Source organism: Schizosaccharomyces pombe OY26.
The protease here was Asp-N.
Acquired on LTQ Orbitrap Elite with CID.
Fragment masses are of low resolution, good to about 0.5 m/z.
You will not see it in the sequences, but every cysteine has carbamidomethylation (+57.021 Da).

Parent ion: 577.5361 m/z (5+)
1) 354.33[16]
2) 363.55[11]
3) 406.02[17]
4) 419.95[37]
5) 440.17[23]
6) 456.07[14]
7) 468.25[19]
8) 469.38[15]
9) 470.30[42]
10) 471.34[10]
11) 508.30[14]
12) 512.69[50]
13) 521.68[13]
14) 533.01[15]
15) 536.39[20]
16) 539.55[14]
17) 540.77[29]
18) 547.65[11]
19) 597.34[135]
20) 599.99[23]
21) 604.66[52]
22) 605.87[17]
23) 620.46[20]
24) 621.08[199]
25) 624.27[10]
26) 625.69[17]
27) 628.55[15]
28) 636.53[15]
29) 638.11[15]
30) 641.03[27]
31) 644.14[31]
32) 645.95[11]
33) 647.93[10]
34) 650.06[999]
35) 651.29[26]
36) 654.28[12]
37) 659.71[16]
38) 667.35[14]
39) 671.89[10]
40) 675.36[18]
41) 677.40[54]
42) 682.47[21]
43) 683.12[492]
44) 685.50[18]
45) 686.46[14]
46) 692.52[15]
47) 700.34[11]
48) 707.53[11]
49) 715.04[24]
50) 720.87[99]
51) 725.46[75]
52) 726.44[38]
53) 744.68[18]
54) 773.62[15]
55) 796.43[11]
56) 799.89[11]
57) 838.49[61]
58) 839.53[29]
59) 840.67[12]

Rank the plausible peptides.
1) DKLLPSALVSALNEDGRRHVTLLPRL 99%

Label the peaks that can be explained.
419.95: b8 2+; 470.30: b4; 471.34: b4 13C; 597.34: y15 3+; 621.08: y16 3+; 650.06: y17 3+; 683.12: y18 3+; 720.87: y19 3+; 725.46: b7

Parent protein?
Sulfate adenylyltransferase (sua1, P78937), residues 402 to 427.

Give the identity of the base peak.
Peak m/z 650.06 -> y17 3+: the last 17 residues (SALNEDGRRHVTLLPRL), charge 3+.

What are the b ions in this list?
b4, b7 and b8.

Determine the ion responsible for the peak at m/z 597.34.
The peak at m/z 597.34 is the ion y15 3+, which here means the last 15 residues (LNEDGRRHVTLLPRL), charge 3+.